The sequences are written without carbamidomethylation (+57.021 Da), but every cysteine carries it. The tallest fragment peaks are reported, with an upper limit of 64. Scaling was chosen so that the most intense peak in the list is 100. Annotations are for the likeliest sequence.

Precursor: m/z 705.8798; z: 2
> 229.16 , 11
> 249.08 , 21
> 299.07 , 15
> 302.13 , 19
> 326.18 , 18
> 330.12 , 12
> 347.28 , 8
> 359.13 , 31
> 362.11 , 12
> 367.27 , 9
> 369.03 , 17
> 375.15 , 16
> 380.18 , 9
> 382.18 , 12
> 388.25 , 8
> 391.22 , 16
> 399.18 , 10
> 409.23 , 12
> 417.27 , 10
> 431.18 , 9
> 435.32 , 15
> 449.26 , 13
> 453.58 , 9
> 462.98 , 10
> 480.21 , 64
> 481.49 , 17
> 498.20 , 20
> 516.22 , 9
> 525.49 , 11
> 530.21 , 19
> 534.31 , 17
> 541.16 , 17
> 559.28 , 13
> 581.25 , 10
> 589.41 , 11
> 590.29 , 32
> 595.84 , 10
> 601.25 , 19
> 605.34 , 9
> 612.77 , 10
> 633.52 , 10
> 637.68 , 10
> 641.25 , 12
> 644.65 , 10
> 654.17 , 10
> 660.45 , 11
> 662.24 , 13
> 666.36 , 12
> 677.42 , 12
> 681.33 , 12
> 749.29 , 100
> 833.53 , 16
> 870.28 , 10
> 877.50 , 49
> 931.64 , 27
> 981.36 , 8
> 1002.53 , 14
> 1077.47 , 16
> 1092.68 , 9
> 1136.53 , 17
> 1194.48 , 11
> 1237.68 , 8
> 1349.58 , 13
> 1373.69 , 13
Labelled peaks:
- y3-H2O, 391.22
- y3, 409.23
- b4-H2O, 417.27
- b4, 435.32
- y4, 480.21
- b5-H2O, 516.22
- b5, 534.31
- b6 or y12++, 662.24
- y7, 749.29
- y8, 877.50
- b9, 931.64
- b10, 1002.53
- y10, 1077.47
Peptide: SVFTVKPGDAPHR (99%)
Chemical formula: C63H99N19O18; Theoretical neutral mass: 1409.7415 Da; Matched intensity: 35%; Cleavages seen: 6 of 12; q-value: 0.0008; Organism: Leishmania donovani; Precursor neutral mass: 1409.745 Da; Order taken from the database: S1-F3, P7-D9, P11-R13

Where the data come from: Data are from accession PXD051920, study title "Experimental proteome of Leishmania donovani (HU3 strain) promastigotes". The biological material was derived from Leishmania donovani. The sample: strain: HU3; material: promastigote cells; time: mid-logarithmic growth phase; medium: RPMI with 10% fetal bovine serum and hemin. Proteins were subjected to digestion with trypsin. Source instrument: LTQ Orbitrap Velos. Low-resolution MS/MS; allow 0.5 m/z on fragment masses.